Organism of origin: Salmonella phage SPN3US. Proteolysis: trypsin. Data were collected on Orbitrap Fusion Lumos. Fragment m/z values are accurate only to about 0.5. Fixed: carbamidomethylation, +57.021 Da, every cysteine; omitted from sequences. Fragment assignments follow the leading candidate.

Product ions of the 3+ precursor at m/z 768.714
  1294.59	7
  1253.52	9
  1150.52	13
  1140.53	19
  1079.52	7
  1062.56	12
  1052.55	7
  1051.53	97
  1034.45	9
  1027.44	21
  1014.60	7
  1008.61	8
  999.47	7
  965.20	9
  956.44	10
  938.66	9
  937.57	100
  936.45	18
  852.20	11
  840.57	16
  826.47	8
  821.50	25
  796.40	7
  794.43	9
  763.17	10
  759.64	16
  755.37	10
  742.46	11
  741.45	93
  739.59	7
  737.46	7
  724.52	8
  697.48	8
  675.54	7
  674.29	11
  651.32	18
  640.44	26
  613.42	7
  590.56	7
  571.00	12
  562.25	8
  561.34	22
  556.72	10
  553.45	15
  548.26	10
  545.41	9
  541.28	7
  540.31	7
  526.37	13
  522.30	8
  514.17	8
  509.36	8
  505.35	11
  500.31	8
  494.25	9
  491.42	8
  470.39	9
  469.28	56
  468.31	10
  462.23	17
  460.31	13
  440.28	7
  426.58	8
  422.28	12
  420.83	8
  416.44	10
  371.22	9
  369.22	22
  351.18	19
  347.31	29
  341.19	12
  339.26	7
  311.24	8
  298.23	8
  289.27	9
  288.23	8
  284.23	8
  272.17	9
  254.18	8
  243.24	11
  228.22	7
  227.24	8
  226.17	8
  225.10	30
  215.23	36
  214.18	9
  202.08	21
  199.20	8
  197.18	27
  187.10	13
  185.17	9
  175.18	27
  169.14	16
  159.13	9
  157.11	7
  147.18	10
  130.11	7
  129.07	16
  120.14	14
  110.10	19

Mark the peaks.
937.57  y8
1051.53  y9
741.45  y6
469.28  y8^2
175.18  y1
640.44  y5
369.22  b4-17
1027.44  b9
202.08  b2
1140.53  b10
110.10  H immonium
840.57  y7
553.45  y4
526.37  y9^2
571.00  b10^2
742.46  y6+i
416.44  y3
956.44  b8
159.13  W immonium
289.27  b3
371.22  y6^2
938.66  y8+i
1253.52  b11
272.17  b3-17
288.23  y2
514.17  b9^2
1008.61  y17^2
796.40  b7
157.11  y1-18
1052.55  y9+i

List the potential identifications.
SNSPWSHCALLNPVTSHQLR
Estimated confidence: 0.99

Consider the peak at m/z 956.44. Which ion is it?
The identity of the m/z 956.44 peak is b8: the first 8 residues (SNSPWSHC), charge 1+.

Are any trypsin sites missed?
Zero.

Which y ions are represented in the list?
y1, y2, y3, y4, y5, y6, y7, y8, y9 and y17.

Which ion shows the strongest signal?
Ion: y8. m/z: 937.57. Corresponds to the last 8 residues (PVTSHQLR), charge 1+.